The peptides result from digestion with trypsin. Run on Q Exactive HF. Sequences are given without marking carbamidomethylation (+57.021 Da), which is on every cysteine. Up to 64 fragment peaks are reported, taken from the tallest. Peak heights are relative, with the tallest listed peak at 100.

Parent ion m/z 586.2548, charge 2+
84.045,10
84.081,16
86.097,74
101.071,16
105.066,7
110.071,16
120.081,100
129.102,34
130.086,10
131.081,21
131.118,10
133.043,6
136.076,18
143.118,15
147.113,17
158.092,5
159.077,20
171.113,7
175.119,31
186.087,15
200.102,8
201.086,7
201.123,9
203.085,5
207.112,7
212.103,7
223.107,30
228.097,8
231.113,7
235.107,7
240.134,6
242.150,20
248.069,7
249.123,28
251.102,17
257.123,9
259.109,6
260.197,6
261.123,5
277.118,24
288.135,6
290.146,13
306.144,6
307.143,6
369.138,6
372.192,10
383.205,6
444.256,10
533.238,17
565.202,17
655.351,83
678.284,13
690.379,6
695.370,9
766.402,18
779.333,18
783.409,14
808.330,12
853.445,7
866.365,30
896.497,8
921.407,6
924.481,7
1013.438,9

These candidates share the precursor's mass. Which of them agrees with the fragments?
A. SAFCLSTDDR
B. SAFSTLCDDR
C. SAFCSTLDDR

Select B (SAFSTLCDDR). For the b and y ions, the match counts are 6 for A, 9 for B and 6 for C.

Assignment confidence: 99%
Peaks accounted for: 120.081: Imm-F, 86.097: Imm-L/I, 175.119: y1, 866.365: y7, 131.081: a2, 159.077: b2, 779.333: y6, 565.202: y4, 290.146: y2, 678.284: y5, 1013.438: y8, 288.135: b3-H2O, 306.144: b3, 133.043: Imm-C(cam), 158.092: y1-NH3
Likely co-fragmented peptide: EFLQPNPTAR [z=2] - 277.118: b2, 444.256: y4, 655.351: y6, 783.409: y7, 896.497: y8